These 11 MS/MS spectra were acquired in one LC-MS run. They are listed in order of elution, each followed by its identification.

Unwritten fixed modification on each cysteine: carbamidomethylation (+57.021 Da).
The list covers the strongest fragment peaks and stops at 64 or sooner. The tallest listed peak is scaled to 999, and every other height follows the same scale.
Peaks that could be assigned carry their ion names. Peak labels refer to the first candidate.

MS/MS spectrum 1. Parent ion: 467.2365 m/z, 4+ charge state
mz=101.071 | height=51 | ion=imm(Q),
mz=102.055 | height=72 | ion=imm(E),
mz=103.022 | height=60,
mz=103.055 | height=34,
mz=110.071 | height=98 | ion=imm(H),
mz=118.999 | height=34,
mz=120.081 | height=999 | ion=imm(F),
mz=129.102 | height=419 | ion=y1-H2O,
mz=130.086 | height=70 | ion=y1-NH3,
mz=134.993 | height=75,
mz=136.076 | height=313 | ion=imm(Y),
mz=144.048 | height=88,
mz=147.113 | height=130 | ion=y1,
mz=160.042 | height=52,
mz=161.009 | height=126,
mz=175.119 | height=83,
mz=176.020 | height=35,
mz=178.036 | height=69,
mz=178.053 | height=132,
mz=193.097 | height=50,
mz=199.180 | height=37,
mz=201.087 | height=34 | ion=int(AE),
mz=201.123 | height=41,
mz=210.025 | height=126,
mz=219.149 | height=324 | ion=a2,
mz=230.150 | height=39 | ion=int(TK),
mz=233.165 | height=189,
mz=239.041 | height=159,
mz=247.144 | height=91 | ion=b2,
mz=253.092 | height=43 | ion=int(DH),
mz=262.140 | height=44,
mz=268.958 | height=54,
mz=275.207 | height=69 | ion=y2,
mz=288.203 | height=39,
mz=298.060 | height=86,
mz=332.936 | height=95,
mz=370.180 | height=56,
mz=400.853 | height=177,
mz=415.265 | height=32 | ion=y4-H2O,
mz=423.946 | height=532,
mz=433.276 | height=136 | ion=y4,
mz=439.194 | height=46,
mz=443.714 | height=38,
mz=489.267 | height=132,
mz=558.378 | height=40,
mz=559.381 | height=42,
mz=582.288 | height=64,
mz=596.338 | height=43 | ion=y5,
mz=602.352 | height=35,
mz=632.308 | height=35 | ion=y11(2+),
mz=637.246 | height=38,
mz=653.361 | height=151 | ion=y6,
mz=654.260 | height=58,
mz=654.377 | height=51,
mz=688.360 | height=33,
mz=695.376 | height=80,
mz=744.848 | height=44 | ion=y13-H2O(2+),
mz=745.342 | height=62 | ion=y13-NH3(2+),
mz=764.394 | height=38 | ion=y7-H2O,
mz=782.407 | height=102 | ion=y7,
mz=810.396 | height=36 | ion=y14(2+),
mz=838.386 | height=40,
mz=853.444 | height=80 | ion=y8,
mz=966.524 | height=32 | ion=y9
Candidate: VFLQDHCLAEGYGTKK
Confidence in the match: 99%
Close rivals: none in contention
Species: Homo sapiens

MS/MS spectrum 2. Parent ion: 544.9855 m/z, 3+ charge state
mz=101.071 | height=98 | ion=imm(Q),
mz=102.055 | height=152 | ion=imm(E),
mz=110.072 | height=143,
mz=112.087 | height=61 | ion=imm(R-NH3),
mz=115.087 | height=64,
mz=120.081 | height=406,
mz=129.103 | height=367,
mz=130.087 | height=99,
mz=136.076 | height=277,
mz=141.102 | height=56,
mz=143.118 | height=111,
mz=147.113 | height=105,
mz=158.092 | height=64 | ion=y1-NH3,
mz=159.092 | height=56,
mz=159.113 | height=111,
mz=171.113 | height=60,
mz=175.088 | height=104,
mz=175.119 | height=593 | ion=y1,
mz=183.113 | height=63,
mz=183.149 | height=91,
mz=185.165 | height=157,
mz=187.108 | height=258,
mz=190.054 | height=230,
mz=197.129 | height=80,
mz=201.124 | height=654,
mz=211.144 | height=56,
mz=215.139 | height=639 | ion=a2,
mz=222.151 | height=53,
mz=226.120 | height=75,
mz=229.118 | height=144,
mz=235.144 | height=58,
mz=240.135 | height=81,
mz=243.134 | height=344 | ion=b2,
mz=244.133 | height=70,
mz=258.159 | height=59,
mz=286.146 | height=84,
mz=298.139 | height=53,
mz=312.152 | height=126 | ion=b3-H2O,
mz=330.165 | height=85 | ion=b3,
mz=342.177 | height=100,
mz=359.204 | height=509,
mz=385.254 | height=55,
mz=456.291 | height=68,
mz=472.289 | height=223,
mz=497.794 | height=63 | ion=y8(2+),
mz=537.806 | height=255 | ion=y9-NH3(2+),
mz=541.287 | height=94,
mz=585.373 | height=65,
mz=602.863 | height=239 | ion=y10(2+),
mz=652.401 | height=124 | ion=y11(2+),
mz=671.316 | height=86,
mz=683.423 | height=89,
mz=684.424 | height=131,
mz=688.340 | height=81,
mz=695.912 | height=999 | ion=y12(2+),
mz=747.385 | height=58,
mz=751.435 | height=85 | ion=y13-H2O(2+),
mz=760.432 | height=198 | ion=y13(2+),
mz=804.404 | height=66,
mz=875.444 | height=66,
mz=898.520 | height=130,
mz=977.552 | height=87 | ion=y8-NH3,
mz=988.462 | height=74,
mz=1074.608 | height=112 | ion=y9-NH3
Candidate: LESVLPPERLPVQR
Confidence in the match: 90%
Close rivals: none in contention
Species: Homo sapiens

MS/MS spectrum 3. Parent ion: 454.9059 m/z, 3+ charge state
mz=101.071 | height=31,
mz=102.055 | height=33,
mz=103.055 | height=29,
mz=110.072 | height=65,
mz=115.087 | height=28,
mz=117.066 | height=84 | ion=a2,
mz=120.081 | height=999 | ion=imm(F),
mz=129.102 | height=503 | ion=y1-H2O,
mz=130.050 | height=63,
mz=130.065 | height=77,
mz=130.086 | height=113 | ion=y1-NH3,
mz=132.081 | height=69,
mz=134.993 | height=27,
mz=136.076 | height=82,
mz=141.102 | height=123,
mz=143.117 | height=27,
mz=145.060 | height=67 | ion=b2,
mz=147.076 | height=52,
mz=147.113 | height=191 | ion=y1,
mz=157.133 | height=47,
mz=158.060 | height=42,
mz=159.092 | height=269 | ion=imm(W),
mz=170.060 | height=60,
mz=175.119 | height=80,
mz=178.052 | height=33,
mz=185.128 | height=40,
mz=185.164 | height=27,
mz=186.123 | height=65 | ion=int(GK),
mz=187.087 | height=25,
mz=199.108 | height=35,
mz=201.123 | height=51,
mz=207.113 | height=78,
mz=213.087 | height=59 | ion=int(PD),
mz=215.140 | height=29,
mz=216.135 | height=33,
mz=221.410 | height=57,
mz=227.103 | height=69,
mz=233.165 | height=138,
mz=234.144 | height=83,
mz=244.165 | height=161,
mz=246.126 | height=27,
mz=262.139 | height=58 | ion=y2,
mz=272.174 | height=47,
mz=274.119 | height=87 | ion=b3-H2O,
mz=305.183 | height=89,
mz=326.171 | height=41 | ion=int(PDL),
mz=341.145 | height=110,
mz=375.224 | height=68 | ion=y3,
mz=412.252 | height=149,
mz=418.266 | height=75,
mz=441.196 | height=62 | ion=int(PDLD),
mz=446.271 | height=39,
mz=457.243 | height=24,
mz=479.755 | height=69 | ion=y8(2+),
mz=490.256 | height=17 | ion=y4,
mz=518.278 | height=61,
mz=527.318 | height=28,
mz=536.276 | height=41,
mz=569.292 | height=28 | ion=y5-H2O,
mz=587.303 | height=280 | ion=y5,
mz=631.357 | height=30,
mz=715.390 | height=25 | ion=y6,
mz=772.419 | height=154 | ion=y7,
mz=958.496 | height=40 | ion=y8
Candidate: GSFLWGKPDLDK
Confidence in the match: 99%
Close rivals: none in contention
Species: Homo sapiens

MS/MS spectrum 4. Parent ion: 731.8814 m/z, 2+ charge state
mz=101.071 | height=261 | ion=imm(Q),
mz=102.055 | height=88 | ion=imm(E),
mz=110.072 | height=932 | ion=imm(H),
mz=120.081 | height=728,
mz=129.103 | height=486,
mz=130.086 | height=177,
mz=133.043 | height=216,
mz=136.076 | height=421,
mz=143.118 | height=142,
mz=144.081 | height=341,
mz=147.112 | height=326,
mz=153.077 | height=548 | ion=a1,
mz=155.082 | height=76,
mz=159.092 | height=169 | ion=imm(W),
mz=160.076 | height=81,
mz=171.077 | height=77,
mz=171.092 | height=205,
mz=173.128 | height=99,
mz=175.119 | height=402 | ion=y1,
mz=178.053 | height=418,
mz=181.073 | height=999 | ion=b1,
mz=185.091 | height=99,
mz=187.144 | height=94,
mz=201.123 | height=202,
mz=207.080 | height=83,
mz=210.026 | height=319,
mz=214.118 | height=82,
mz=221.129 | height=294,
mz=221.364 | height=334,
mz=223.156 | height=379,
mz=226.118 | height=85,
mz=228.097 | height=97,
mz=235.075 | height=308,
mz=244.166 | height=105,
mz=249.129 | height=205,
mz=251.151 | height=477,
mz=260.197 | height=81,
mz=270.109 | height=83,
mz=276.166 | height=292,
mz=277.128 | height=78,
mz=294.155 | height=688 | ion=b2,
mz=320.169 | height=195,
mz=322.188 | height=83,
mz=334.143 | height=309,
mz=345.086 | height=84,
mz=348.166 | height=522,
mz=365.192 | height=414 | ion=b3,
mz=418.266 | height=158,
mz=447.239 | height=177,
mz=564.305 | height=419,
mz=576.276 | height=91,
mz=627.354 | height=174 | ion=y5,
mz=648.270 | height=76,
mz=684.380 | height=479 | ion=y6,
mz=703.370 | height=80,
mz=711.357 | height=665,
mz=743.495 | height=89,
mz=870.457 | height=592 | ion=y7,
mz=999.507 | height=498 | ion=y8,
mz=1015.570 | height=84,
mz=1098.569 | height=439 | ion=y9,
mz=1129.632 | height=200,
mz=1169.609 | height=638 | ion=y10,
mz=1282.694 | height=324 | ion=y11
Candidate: (carb)-HLAVEWGPQNIR
Confidence in the match: 99%
Close rivals: none in contention
Species: Homo sapiens

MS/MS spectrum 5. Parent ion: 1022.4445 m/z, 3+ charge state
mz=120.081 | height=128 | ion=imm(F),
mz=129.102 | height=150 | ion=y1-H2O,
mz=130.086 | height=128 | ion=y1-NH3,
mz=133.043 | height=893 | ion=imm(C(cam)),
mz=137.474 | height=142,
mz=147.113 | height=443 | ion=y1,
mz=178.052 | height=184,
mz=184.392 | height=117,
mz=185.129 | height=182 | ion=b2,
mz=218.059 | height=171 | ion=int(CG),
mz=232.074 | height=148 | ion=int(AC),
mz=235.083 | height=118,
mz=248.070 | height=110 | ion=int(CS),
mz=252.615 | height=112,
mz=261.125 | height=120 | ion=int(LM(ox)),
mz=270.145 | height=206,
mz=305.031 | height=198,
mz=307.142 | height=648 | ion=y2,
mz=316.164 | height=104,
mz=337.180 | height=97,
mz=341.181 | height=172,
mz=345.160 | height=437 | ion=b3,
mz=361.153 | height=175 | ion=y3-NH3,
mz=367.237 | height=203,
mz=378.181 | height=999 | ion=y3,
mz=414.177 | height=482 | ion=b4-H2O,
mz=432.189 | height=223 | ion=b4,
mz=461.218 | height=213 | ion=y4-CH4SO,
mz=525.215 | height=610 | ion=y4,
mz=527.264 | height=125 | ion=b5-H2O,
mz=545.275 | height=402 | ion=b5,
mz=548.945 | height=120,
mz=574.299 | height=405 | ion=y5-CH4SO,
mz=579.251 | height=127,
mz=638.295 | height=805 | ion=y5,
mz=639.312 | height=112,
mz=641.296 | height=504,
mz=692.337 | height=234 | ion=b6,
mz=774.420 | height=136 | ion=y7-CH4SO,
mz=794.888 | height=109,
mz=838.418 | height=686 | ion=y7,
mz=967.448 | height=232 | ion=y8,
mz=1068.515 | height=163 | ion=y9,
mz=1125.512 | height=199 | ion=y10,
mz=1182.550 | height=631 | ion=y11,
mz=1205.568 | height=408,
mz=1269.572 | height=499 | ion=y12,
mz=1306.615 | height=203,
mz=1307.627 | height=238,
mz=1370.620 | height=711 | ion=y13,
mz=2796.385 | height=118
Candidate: IACSLFNGGPDSCGCVTSGGTESILM(ox)ACK
Confidence in the match: 99%
Close rivals: none in contention
Species: Homo sapiens

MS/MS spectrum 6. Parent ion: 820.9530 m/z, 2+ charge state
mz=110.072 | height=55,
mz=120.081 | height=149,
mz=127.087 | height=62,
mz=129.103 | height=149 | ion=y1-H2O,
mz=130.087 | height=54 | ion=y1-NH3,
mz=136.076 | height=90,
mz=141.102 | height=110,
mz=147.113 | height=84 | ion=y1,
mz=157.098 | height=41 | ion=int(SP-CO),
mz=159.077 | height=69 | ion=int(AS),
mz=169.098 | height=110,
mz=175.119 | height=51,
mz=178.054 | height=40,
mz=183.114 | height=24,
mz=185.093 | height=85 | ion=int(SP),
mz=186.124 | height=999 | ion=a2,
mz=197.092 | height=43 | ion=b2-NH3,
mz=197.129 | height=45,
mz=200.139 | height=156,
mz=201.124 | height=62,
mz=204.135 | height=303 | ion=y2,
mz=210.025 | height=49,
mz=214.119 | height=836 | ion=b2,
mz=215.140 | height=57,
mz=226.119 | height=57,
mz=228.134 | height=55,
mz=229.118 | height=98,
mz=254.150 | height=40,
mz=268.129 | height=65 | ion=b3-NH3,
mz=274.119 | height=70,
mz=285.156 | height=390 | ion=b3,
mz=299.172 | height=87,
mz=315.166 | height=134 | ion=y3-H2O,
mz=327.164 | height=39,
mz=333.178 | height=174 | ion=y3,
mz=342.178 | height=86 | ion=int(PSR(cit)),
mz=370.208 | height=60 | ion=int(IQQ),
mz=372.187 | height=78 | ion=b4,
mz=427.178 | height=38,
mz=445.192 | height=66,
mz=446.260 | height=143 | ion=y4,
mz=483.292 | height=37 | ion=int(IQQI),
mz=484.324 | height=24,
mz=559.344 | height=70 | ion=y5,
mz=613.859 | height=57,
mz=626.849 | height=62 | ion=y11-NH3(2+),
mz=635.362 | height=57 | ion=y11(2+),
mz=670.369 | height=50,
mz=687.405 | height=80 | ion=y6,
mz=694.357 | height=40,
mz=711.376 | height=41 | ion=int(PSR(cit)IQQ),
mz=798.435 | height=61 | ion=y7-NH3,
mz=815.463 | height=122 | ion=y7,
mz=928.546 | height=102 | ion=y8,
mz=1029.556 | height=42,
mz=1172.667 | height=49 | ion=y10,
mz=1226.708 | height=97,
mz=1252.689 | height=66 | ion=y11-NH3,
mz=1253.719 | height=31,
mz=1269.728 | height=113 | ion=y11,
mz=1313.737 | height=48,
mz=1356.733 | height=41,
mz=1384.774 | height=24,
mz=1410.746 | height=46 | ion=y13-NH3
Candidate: NVASPSR(cit)IQQIIEGK
Confidence in the match: 98%
Close rivals: none in contention
Species: Homo sapiens

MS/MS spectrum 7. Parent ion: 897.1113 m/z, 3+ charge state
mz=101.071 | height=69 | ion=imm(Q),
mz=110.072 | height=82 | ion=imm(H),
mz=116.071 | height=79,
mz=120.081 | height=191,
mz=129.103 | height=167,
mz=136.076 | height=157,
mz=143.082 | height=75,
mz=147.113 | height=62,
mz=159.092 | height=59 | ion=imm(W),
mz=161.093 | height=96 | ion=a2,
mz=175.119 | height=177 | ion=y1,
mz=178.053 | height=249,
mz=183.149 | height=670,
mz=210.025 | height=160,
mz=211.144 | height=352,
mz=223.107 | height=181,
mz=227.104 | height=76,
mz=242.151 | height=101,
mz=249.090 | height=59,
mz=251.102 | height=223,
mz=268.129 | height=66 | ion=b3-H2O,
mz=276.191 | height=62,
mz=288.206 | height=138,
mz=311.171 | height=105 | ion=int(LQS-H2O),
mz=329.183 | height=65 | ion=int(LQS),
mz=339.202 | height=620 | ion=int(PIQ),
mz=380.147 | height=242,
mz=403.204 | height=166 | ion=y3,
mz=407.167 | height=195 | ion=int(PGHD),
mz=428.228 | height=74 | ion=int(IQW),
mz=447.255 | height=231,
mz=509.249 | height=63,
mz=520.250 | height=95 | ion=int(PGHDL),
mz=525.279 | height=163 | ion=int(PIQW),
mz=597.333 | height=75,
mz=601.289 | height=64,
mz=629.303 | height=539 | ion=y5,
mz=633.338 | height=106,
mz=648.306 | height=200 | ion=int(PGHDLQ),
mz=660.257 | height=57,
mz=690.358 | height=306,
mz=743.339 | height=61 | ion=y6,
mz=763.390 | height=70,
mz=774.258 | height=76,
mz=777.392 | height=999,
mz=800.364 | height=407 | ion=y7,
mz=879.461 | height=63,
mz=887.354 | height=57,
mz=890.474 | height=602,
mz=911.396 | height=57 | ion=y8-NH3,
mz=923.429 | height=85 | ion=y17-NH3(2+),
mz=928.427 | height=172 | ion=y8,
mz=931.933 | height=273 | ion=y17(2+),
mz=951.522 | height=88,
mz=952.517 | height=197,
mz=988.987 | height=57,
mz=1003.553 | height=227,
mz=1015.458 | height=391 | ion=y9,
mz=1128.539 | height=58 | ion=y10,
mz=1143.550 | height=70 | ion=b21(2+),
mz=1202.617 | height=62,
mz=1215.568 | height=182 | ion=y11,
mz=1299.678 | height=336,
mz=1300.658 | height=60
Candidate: STPIQWLPGHDLQSLSQGNPENNR isolated at M+1
Confidence in the match: 90%
Close rivals: none in contention
Species: Homo sapiens

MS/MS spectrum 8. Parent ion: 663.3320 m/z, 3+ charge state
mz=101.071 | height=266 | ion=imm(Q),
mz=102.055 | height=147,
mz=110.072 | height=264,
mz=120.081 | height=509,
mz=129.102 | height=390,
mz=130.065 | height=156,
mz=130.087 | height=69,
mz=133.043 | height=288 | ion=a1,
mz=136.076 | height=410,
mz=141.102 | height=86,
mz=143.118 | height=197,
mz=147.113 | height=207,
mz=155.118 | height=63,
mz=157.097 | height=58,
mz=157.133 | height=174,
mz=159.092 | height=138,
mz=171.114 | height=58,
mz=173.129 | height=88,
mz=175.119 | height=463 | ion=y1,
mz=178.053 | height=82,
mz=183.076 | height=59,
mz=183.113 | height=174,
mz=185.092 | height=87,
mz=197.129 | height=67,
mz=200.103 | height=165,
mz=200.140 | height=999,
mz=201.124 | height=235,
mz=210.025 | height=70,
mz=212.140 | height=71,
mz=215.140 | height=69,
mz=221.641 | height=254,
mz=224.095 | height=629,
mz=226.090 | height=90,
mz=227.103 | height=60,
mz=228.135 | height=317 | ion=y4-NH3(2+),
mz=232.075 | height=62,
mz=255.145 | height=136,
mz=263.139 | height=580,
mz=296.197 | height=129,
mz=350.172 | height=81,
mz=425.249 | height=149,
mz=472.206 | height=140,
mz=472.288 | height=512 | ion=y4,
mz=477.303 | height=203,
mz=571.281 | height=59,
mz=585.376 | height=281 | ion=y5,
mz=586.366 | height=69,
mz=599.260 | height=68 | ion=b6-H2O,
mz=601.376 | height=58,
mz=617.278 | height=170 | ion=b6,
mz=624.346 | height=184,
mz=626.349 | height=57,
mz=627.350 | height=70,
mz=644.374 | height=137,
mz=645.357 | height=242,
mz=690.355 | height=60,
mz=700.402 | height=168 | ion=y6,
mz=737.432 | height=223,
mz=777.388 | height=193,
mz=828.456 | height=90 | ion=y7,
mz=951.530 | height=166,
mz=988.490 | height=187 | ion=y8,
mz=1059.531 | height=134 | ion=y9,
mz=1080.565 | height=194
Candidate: CGQGTLLAQACQDLPSIR
Confidence in the match: 90%
Close rivals: none in contention
Species: Homo sapiens

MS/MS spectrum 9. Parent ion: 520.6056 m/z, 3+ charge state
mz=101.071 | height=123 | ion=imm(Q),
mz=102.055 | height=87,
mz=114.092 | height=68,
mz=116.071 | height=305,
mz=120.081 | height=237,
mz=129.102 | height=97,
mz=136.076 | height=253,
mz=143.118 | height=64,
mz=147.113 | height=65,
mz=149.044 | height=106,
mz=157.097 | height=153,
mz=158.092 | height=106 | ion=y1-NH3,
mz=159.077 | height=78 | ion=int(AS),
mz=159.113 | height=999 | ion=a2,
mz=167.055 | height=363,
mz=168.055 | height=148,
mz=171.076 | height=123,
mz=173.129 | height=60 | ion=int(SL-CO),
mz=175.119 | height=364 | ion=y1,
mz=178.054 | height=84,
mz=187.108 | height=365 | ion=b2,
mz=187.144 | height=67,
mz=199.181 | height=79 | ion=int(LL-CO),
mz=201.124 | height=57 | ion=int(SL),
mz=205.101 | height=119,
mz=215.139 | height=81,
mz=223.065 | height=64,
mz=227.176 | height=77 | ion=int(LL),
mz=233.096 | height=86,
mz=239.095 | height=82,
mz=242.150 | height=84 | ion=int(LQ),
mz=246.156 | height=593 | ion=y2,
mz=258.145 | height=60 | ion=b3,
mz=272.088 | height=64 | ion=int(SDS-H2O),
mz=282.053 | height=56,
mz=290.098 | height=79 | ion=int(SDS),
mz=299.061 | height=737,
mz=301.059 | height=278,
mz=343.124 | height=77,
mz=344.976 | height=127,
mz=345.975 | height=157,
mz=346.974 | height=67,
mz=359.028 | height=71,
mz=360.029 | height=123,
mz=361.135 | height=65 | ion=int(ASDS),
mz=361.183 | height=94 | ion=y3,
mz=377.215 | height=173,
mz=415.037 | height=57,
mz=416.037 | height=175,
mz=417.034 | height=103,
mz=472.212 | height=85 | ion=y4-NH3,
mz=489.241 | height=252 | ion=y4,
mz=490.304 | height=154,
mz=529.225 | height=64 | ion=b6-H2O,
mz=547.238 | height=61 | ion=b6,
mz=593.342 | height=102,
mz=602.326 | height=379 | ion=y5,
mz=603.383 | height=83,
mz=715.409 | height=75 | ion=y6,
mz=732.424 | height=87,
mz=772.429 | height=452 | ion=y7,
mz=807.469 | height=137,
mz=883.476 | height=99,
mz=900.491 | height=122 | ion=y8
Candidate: SVASDSLQGLLQDAR
Confidence in the match: 99%
Close rivals: none in contention
Species: Homo sapiens

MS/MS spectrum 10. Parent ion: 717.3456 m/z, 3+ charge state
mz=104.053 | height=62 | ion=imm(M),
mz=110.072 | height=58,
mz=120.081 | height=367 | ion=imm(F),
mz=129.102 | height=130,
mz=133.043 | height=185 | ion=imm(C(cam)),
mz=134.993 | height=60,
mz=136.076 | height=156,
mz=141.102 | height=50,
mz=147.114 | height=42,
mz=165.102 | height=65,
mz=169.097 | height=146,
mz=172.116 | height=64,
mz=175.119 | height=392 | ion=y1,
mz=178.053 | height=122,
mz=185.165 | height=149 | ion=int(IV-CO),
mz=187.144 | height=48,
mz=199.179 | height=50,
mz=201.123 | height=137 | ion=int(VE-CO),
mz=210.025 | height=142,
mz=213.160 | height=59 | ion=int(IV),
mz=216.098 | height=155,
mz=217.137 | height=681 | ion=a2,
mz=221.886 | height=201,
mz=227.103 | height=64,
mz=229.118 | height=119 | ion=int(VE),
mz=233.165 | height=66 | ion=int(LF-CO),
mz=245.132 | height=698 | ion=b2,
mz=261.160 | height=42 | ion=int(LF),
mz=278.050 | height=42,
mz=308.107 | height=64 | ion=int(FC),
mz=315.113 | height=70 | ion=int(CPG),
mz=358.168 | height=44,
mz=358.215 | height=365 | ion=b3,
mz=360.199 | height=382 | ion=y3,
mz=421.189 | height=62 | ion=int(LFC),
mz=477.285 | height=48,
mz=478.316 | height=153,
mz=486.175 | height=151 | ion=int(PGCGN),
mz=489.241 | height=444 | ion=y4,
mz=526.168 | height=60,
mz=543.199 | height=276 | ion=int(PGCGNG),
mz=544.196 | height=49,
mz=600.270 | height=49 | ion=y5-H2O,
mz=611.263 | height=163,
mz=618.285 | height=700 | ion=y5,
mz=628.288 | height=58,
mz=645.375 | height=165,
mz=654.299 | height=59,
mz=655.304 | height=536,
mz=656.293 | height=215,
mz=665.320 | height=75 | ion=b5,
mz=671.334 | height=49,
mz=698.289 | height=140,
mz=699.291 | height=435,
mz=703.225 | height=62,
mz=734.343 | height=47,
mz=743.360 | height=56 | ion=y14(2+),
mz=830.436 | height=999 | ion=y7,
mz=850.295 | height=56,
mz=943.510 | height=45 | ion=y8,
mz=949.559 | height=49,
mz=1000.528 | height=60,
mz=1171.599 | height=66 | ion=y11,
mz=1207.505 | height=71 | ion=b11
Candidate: MLLFCPGCGNGLIVEEGQR
Confidence in the match: 99%
Close rivals: none in contention
Species: Homo sapiens

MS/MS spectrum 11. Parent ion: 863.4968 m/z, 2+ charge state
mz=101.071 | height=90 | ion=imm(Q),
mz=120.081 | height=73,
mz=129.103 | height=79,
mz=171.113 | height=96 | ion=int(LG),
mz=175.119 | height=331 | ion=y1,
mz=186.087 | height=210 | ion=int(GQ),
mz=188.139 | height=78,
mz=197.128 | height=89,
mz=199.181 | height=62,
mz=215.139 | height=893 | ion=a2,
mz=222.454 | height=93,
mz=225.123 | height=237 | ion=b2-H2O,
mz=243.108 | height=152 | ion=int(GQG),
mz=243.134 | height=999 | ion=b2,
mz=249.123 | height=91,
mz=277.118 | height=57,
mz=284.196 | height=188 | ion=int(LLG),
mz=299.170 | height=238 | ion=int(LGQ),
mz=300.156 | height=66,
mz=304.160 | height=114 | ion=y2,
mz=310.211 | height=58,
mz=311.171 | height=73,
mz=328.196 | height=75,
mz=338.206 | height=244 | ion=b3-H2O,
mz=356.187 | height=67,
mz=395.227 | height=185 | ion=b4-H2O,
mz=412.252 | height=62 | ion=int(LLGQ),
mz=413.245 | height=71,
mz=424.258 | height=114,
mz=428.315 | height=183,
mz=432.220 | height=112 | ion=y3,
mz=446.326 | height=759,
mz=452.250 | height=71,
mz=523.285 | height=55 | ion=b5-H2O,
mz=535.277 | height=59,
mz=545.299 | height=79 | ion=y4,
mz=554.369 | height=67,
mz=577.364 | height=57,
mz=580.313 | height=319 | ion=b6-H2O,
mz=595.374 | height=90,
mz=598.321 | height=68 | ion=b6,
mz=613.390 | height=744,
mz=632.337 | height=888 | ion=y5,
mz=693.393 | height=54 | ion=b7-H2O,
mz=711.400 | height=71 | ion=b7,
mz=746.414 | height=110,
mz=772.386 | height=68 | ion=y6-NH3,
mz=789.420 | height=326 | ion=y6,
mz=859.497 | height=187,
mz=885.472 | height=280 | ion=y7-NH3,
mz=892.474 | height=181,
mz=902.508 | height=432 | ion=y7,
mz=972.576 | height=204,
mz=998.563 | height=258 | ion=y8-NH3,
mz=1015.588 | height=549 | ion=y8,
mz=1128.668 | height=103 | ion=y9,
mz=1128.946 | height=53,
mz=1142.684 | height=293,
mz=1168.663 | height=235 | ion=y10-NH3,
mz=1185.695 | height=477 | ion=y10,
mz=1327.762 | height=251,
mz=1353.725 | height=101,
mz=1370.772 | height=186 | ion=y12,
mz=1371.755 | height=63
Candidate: ELLGQGLLLR(cit)SLQER
Confidence in the match: 99%
Close rivals: none in contention

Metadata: Taxonomy: Homo sapiens. Sample conditions: material: colon tissue; method: LC-MS/MS, Q Exactive HF. The digest was prepared with trypsin. The spectra were recorded with HCD fragmentation.